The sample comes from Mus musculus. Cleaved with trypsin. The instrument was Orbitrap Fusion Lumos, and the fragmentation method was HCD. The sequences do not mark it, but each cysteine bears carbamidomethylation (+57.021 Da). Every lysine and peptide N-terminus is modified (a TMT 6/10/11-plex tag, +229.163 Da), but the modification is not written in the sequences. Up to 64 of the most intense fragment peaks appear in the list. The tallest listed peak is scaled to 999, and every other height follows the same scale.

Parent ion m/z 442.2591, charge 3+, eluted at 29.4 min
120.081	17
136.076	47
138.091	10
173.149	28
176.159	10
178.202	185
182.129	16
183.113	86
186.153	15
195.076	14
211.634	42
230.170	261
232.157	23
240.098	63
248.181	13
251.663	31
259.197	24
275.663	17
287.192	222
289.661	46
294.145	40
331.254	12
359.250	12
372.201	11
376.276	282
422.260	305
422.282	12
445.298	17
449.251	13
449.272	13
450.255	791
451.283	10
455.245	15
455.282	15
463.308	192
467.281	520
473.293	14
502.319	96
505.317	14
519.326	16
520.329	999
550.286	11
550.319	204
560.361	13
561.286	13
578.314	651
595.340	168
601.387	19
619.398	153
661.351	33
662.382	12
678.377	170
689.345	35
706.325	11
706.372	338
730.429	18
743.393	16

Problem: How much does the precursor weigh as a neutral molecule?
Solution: Result 1323.755 Da; calc: (m/z − 1.00728) × 3.

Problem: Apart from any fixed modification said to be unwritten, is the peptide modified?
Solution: No modifications to list.

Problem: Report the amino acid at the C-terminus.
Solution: It is lysine (K).

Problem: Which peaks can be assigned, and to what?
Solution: 376.276: y1 +K, 463.308: y2 +S, 232.157: y2++, 520.329: y3 +G, 619.398: y4 +V, 287.192: b1 +G, 450.255: b2 +Y, 578.314: b3 +Q, 706.372: b4 +Q, 359.250: y1-NH3, 445.298: y2-H2O, 502.319: y3-H2O, 251.663: y3-H2O++, 601.387: y4-H2O, 730.429: y5-NH3, 561.286: b3-NH3, 689.345: b4-NH3, 259.197: a1, 422.260: a2, 550.319: a3, 678.377: a4, 136.076: immonium Y, 230.170: whole tag

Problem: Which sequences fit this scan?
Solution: GYQQVGSK (99%)

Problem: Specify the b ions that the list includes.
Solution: b1, b2, b3 and b4.

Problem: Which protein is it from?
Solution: Protein disulfide isomerase Creld1 (Creld1, Q91XD7), residues 295 to 302.

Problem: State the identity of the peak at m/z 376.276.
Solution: The annotation at m/z 376.276 is y1, which stands for the last residue (K), charge 1+.